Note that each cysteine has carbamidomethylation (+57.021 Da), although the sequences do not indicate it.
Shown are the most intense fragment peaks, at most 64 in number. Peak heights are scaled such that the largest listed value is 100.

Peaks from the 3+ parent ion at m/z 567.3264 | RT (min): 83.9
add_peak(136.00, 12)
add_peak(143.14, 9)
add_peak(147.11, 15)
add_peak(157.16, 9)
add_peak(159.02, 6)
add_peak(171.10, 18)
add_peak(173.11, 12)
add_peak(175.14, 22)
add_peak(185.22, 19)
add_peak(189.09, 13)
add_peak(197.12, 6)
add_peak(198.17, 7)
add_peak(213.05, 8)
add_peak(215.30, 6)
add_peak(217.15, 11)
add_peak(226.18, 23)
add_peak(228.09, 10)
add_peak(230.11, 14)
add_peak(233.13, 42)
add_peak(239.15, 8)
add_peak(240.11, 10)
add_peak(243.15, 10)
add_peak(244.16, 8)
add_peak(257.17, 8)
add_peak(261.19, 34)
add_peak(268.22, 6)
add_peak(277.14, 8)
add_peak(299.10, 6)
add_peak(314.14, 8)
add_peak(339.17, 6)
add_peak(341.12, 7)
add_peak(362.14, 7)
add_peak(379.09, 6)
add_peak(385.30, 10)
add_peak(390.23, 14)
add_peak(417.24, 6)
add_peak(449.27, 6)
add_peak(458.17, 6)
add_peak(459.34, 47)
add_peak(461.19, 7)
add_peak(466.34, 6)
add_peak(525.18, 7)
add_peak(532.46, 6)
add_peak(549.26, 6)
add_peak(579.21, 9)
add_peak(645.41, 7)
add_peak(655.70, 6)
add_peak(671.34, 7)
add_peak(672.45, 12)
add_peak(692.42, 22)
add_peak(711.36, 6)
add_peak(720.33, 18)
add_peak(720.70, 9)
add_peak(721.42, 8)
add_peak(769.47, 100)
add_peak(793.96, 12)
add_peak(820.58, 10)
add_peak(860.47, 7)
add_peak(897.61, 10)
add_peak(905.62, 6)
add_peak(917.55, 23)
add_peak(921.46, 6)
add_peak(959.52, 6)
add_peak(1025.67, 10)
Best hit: LFELATQKPPSSILR - secure
Calculated mass: 1698.9669 Da
Matched intensity: 40%
Cleavages seen: 8 of 14
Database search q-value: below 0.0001
Organism: Prymnesium parvum
Precursor neutral mass: 1698.957 Da
Assigned peaks:
157.16: y1-H2O
175.14: y1
233.13: a2
243.15: b2-H2O
261.19: b2
362.14: a3
385.30: y7++
390.23: b3
449.27: y8++
466.34: b8++
672.45: y6
720.33: y13++
769.47: y7
793.96: y14++
897.61: y8
1025.67: y9

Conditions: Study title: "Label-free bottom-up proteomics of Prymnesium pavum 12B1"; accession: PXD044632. The sample was prepared from Prymnesium parvum. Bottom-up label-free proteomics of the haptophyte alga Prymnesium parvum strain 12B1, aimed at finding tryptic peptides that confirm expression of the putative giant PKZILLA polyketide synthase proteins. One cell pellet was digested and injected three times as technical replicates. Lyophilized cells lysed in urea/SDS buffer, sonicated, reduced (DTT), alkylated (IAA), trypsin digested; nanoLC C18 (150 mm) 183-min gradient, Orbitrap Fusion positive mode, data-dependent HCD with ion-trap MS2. Cleavage enzyme: trypsin. Fragmentation: HCD; instrument: Orbitrap Fusion. Fragment masses are of low resolution, good to about 0.5 m/z.